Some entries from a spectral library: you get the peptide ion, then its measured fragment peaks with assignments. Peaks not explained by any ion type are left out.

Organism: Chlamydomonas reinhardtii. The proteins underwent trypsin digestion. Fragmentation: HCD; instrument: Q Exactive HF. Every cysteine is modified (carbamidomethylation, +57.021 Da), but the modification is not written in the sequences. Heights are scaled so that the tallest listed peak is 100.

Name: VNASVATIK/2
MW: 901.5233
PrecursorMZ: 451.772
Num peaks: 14
129.102 42 y1-H2O
130.086 25 y1-NH3
147.113 51 y1
186.124 23 a2
197.092 39 b2-NH3
214.119 100 b2
260.198 27 y2
361.245 28 y3
432.282 44 y4
531.348 34 y5
618.386 37 y6
689.420 65 y7
786.434 21 y8-NH3
803.460 61 y8
Probability: 0.99

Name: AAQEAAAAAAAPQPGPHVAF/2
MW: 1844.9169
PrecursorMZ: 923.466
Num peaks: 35
101.071 22 imm Q
110.072 13 imm H
143.082 16 b2
200.103 12 internal-AQ
214.118 17 internal-AAA
226.118 11 internal-PQ
258.108 15 internal-QE
272.123 17 internal-EAA
285.155 15 internal-AAAA
297.158 10 internal-APQ
329.146 32 internal-AQE
343.159 11 internal-EAAA
368.190 12 internal-AAPQ
383.154 15 b4-NH3
400.182 28 b4
454.197 17 b5-NH3
471.220 18 b5
488.259 28 internal-PGPHV
525.231 15 b6-NH3
542.257 18 b6
559.300 14 internal-PGPHVA
570.302 12 y5
596.264 12 b7-NH3
613.290 27 b7
667.312 15 b8-NH3
684.331 21 b8
724.376 100 y7
755.375 10 b9
949.495 53 y9
1020.524 27 y10
1091.547 28 y11
1162.581 23 y12
1233.620 24 y13
1304.663 16 y14
1305.671 18 y14 iso1
Probability: 0.98

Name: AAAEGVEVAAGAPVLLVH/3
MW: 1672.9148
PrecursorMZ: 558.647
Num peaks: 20
110.072 100 imm H
115.087 47 a2
143.081 57 b2
156.077 99 y1
200.103 37 internal-AAG
214.119 27 b3
255.146 46 y2
310.212 67 internal-PVL
325.186 46 internal-GAPV
339.221 67 y6 2+
368.230 28 y3
423.296 68 internal-PVLL
481.314 46 y4
522.365 21 internal-PVLLV
580.376 23 y5
628.299 42 b7
677.435 49 y6
727.362 30 b8
798.392 21 b9
876.539 21 y9
Probability: 0.99

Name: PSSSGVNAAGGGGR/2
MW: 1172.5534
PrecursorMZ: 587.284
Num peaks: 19
112.087 9 imm R-NH3
157.097 35 a2
158.092 13 y1-NH3
167.082 16 b2-H2O
175.119 100 y1
185.092 29 b2
186.088 7 internal-NA
254.113 20 b3-H2O
272.126 8 b3
398.169 6 b5-H2O
403.203 23 y5
474.241 26 y6
545.279 24 y7
659.321 50 y8
758.394 13 y9
815.415 27 y10
902.442 25 y11
989.477 38 y12
1076.508 41 y13
Probability: 0.99